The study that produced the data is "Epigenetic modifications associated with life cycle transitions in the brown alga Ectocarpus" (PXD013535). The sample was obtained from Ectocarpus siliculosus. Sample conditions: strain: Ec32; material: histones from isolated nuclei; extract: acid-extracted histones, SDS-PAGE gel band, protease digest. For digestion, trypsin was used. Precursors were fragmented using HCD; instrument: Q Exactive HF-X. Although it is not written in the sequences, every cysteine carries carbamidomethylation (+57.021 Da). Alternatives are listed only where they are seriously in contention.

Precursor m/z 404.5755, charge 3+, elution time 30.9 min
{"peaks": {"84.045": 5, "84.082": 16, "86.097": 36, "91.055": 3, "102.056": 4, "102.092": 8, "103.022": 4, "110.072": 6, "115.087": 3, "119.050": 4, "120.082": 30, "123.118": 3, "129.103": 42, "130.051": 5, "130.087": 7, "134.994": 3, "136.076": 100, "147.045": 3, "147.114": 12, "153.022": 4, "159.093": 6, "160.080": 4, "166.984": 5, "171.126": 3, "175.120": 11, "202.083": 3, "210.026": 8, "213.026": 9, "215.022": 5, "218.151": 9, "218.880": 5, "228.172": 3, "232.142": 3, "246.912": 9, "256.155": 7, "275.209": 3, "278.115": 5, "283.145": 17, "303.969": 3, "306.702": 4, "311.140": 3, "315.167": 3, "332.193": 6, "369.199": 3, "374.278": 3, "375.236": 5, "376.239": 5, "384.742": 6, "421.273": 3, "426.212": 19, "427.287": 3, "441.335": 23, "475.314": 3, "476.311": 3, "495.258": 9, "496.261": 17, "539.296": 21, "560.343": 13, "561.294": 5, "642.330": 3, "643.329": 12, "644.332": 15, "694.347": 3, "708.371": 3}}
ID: GRPDLLGEVKK
How sure: 0.99
PTMs: none | Molecular formula: C53H94N16O16 | Monoisotopic mass: 1210.7034 Da | Error: +1.1 ppm | Share of listed intensity explained: 30% | Bonds covered: 6 of 10 | Protein: Transcription factor prr1 (Pombe response regulator 1) (HSF, D7FGR5) | Location: 57-67 | Organism: Ectocarpus siliculosus | Measured neutral mass: 1210.705 Da
Ions assigned:
84.05	imm E-H2O
84.08	imm K-NH3
86.10	imm L/I
102.06	imm E
129.10	y1-H2O
130.09	y1-NH3
147.11	y1
275.21	y2
374.28	y3
426.21	b4
539.30	b5
560.34	y5